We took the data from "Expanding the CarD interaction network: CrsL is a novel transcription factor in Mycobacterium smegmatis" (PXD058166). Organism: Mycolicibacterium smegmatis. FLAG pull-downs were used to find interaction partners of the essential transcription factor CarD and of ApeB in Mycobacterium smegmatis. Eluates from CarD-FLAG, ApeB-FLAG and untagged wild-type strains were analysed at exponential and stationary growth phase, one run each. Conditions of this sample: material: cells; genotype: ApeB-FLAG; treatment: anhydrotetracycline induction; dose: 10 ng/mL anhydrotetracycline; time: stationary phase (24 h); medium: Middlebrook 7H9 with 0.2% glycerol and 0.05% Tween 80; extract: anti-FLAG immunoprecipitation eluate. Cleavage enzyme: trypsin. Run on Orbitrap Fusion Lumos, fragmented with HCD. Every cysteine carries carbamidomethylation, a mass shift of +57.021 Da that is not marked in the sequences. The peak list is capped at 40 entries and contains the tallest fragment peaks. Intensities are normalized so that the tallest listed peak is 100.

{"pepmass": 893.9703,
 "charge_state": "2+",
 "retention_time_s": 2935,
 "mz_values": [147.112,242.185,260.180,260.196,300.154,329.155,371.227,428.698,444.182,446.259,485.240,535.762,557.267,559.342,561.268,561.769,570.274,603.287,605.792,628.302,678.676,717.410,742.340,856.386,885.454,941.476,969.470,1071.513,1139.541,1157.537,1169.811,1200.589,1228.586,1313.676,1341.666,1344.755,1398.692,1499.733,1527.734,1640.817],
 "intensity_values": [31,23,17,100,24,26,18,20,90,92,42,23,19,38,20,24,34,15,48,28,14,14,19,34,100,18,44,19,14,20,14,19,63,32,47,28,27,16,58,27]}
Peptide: RGDDIANNLTSAIGELK [very strong]
Formula: C74H127N23O28
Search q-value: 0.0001
Precursor neutral mass: 1785.926 Da
Residues the ladder does not order: R1-D3, S11-A12
Ions assigned:
y1	147.11
y2-H2O	242.19
y2	260.20
int DIA	300.15
b3	329.16
y3-H2O	371.23
b8 2+	428.70
b4	444.18
y4	446.26
b9 2+	485.24
b10 2+	535.76
b5	557.27
y5	559.34
b11-H2O 2+	570.27
b12-H2O 2+	605.79
b6	628.30
y7	717.41
b7	742.34
b8	856.39
p-NH3 2+	885.45
a9	941.48
b9	969.47
b11-H2O	1139.54
a12	1200.59
b12	1228.59
a13	1313.68
b13	1341.67
b14	1398.69
a15	1499.73
b15	1527.73
b16	1640.82